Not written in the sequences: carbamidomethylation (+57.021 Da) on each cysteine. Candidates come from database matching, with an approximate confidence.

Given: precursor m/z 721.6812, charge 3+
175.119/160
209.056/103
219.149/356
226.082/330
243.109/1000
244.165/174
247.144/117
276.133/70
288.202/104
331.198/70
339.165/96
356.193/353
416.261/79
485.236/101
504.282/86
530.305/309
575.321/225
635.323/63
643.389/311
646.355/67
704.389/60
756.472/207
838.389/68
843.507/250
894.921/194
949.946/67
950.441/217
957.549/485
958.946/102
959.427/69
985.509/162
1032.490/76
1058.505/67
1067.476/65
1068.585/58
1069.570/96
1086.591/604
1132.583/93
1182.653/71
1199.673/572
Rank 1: VFQNEEFHFGPNAAPFSPK, 0.99
PTMs: none; Formula: C102H139N25O28; Calculated mass: 2162.0221 Da; Precursor mass error: -0.2 ppm; Matched intensity: 26%; Bonds covered: 10 of 18; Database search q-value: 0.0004; Observed mass: 2162.022 Da; Residues whose order the peaks leave open: N4-F7, G10-A13, P15-F16, P18-K19
Annotated peaks:
y2 244.165
y3 331.198
y5 575.321
y6 646.355
y10 985.509
y11 1132.583
y12++ 635.323
y16++ 894.921
y17++ 958.946
y18++ 1032.490
b2 247.144
y17-H2O++ 949.946
y17-NH3++ 950.441
a2 219.149
Likely interfering peptide: NQLENSLLNQLR (2+), giving y1 175.119, b2 243.109, y2 288.202, b3 356.193, y3 416.261, b4 485.236, y4 530.305, y5 643.389, y6 756.472, y7 843.507, y8 957.549, y9 1086.591, y10 1199.673

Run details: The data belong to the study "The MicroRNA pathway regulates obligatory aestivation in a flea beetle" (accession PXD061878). Sampled organism(s): Psylliodes chrysocephalus. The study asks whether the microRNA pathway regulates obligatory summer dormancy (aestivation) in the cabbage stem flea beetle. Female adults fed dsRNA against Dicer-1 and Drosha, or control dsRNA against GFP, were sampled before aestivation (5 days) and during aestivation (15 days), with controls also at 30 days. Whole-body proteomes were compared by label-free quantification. Sample conditions: material: whole body, adult females (pool of 4). The peptides come from proteins digested with trypsin. Peptides were fragmented with HCD and the spectra were recorded on Q Exactive.